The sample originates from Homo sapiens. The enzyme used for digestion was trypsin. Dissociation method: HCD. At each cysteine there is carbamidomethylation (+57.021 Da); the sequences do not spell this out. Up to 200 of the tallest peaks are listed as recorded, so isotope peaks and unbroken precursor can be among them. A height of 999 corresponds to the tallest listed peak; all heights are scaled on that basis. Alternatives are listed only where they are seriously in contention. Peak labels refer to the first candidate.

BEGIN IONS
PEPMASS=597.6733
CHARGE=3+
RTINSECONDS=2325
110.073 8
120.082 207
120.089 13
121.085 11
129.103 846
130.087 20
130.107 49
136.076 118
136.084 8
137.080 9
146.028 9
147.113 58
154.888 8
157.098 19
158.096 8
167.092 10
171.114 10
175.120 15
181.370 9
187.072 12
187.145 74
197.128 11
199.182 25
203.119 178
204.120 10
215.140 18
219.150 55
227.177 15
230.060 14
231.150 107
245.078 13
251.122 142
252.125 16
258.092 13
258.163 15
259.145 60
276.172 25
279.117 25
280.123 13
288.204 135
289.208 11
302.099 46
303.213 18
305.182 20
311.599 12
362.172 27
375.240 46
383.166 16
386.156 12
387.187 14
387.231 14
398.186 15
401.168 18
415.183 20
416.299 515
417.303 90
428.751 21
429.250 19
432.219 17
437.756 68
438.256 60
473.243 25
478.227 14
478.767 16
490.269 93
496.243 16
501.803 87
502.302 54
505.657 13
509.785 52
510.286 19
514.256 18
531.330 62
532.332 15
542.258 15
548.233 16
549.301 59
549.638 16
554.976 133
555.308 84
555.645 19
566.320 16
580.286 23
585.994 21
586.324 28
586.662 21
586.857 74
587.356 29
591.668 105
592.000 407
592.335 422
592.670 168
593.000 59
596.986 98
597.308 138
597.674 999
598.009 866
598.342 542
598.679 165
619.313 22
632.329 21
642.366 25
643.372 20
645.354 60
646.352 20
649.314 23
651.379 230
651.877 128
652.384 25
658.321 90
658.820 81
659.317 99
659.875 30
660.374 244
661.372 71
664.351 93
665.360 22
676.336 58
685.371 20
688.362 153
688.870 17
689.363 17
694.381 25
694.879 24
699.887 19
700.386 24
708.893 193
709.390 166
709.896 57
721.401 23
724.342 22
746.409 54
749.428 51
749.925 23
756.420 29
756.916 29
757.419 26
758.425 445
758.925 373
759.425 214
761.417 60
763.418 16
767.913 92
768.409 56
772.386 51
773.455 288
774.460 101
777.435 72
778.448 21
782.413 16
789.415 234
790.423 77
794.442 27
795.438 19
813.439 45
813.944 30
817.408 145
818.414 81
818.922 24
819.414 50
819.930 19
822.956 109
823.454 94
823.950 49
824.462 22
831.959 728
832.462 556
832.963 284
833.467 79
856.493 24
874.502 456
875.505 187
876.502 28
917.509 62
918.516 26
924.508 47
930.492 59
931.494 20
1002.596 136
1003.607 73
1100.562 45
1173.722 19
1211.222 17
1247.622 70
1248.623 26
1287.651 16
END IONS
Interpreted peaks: 147.11 (y1 +K), 303.21 (y2 +R), 416.30 (y3 +L), 531.33 (y4 +D), 660.37 (y5 +E), 773.46 (y6 +L), 387.23 (y6 2+), 874.50 (y7 +T), 437.76 (y7 2+), 1002.60 (y8 +K), 501.80 (y8 2+), 586.86 (y10 2+ +GI), 651.38 (y11 2+ +E), 708.89 (y12 2+ +D), 758.43 (y13 2+ +V), 831.96 (y14 2+ +F), 554.98 (y14 3+), 276.17 (b2 +KF), 375.24 (b3 +V), 490.27 (b4 +D), 619.31 (b5 +E), 676.34 (b6 +G), 789.42 (b7 +I), 917.51 (b8 +K), 509.79 (b9 2+ +T), 566.32 (b10 2+ +L), 688.36 (b12 2+ +ED), 822.96 (b14 2+ +LR), 129.10 (y1-H2O), 130.09 (y1-NH3), 642.37 (y5-H2O), 756.42 (y6-NH3), 856.49 (y7-H2O), 428.75 (y7-H2O 2+), 699.89 (y12-H2O 2+), 700.39 (y12-NH3 2+), 749.43 (y13-H2O 2+), 258.16 (b2-H2O), 259.15 (b2-NH3), 473.24 (b4-NH3), 658.32 (b6-H2O), 772.39 (b7-NH3), 591.67 (precursor-H2O 3+), 592.00 (precursor-NH3 3+), 597.67 (precursor 3+), 171.11 (int. GI), 187.07 (int. EG), 187.15 (int. TL-CO), 197.13 (int. TL-H2O), 215.14 (int. TL), 245.08 (int. DE), 302.10 (int. DEG), 362.17 (int. FVD), 401.17 (int. VDEG), 415.18 (int. DEGI), 120.08 (immonium F), 121.09 (immonium F isotope), 130.11 (y1-H2O isotope), 417.30 (y3 isotope), 429.25 (y7-H2O 2+ isotope), 438.26 (y7 2+ isotope), 502.30 (y8 2+ isotope), 510.29 (b9 2+ isotope), 532.33 (y4 isotope), 555.31 (y14 3+ isotope), 555.65 (y14 3+ 2nd isotope), 587.36 (y10 2+ isotope), 592.34 (precursor-NH3 3+ isotope), 592.67 (precursor-NH3 3+ 2nd isotope), 593.00 (precursor-NH3 3+ 3rd isotope), 598.01 (precursor 3+ isotope), 598.34 (precursor 3+ 2nd isotope), 598.68 (precursor 3+ 3rd isotope), 643.37 (y5-H2O isotope), 651.88 (y11 2+ isotope), 652.38 (y11 2+ 2nd isotope), 661.37 (y5 isotope), 688.87 (b12 2+ isotope), 709.39 (y12 2+ isotope), 709.90 (y12 2+ 2nd isotope), 749.93 (y13-H2O 2+ isotope), 757.42 (y6-NH3 isotope), 758.93 (y13 2+ isotope), 759.43 (y13 2+ 2nd isotope), 774.46 (y6 isotope), 790.42 (b7 isotope), 823.45 (b14 2+ isotope), 823.95 (b14 2+ 2nd isotope), 832.46 (y14 2+ isotope), 832.96 (y14 2+ 2nd isotope), 833.47 (y14 2+ 3rd isotope), 875.51 (y7 isotope), 876.50 (y7 2nd isotope), 918.52 (b8 isotope), 1003.61 (y8 isotope)
Best candidate: KFVDEGIKTLEDLRK, probability 0.99
PTMs: none
Formula: C80H135N21O25
Theoretical neutral mass: 1789.9938 Da
Precursor mass error: +2.4 ppm
Bonds covered: 14 of 14
From protein: DNA polymerase beta (POLB, P06746)
Protein positions: 113-127
Precursor neutral mass: 1789.998 Da